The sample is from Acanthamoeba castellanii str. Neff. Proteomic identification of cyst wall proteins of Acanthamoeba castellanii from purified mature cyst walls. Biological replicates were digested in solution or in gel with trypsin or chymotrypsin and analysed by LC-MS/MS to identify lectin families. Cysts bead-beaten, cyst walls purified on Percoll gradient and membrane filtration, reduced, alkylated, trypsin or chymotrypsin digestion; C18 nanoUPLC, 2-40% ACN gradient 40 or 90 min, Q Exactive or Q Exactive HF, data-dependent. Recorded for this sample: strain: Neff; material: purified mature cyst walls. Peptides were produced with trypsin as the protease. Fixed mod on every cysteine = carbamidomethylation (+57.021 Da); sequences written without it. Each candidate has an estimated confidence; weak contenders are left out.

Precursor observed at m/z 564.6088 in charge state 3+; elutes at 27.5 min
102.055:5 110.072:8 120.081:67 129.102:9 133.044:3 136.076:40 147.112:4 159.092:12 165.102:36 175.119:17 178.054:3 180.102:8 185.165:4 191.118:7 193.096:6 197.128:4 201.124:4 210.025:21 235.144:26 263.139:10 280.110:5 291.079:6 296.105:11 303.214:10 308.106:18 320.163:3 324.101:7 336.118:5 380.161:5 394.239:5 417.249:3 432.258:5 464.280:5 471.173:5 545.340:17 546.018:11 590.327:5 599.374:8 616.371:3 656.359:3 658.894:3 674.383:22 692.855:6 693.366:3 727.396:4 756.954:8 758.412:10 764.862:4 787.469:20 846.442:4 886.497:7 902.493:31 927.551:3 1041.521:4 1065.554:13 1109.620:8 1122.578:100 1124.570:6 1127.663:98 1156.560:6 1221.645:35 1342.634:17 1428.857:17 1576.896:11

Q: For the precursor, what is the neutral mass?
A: The expression (m/z − 1.00728) × 3 evaluates to 1690.805 Da.

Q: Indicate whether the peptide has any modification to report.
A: No reportable modification.

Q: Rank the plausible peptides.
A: FCYVGYDLELEKR
Certainty: confident, 99%

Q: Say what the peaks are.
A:
ion	m/z
imm(E)	102.055
imm(F)	120.081
imm(C(cam))	133.044
imm(Y)	136.076
y1+	175.119
internal-YV-CO	235.144
internal-YV	263.139
a2+	280.110
internal-CY-CO	296.105
y2+	303.214
b2+	308.106
internal-YVG	320.163
internal-CY	324.101
internal-GYD	336.118
y6++	394.239
y3+	432.258
b3+	471.173
y4+	545.340
y5+	674.383
y11++	692.855
y6+	787.469
y7+	902.493
y8+	1065.554
y9+	1122.578
y10+	1221.645